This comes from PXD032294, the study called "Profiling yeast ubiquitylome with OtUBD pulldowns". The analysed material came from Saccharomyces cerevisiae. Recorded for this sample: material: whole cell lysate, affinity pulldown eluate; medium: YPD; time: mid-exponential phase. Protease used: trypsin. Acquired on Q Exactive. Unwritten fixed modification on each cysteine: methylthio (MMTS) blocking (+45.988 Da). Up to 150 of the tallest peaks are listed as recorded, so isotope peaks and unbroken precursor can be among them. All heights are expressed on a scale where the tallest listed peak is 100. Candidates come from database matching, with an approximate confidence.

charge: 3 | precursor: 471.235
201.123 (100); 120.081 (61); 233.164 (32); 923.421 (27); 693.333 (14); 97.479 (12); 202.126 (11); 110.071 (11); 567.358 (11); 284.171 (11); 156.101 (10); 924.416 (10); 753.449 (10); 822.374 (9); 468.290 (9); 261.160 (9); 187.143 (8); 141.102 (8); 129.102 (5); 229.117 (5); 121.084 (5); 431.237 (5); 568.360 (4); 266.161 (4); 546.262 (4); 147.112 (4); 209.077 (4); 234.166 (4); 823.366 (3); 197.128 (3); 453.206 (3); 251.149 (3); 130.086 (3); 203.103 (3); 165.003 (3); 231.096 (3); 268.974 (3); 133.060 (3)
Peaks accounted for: 147.112 (y1); 284.171 (y2); 431.237 (y3); 546.262 (y4); 693.333 (y5); 822.374 (y6); 923.421 (y7); 229.117 (b2); 129.102 (y1-H2O); 130.086 (y1-NH3); 266.161 (y2-H2O); 453.206 (y7-H2O++); 201.123 (a2); 203.103 (int. TE-CO); 231.096 (int. TE); 233.164 (int. IF-CO); 261.160 (int. IF); 110.071 (Imm-H); 120.081 (Imm-F); 121.084 (Imm-F 13C); 202.126 (a2 13C); 234.166 (int. IF-CO 13C); 924.416 (y7 13C)
Call: DIFLTEFDFHK [0.99]
Molecular formula: C68H94N14O19 | Explained intensity: 79% | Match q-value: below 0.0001 | Protein: Polyphosphatidylinositol phosphatase INP53 (INP53, Q12271) | Organism: Saccharomyces cerevisiae | Neutral mass: 1410.683 Da | Residues the ladder does not order: D1-I2, F3-L4